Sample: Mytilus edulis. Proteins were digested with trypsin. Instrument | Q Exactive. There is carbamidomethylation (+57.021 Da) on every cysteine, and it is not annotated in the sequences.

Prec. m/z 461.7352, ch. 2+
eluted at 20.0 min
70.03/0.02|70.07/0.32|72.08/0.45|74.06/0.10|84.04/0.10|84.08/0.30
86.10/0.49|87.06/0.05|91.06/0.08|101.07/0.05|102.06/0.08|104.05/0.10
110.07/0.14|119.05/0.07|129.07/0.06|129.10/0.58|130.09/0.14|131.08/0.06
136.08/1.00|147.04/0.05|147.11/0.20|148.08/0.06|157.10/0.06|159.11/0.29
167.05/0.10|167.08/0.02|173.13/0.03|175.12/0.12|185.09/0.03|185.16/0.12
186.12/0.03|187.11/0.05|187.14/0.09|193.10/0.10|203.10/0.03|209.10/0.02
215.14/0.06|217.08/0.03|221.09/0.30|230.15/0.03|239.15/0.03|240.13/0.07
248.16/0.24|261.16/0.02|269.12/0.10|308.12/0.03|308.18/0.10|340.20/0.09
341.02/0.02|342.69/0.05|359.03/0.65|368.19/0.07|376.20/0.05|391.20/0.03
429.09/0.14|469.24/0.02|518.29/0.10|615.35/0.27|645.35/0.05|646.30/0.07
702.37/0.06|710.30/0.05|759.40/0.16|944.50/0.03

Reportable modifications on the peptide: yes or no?
No.

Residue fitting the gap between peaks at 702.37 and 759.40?
The separation is 57.03, consistent with glycine (G) at residue mass 57.02.

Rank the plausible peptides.
1) YGSPGNVTK, 0.99

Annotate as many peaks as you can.
  136.08 immonium Y
  129.10 y1-H2O+
  72.08 immonium V
  70.07 immonium P
  221.09 b2+
  84.08 immonium K-NH3
  615.35 y6+
  248.16 y2+
  147.11 y1+
  759.40 y8+
  130.09 y1-NH3+
  269.12 internal PGN
  193.10 a2+
  308.18 y6++
  518.29 y5+
  74.06 immonium T
  368.19 internal PGNV
  702.37 y7+
  157.10 internal SP-CO
  87.06 immonium N
  342.69 y7-H2O++
  185.09 internal SP
  230.15 y2-H2O+
  308.12 b3+
  167.08 internal SP-H2O
  469.24 internal PGNVT

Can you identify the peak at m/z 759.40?
mz=759.40; ion=y8+; description=the last 8 residues (GSPGNVTK), charge 1+

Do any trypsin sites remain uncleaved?
No missed cleavages.

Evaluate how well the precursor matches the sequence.
The calculated m/z equals 461.7351; accordingly, the error equals +0.3 ppm.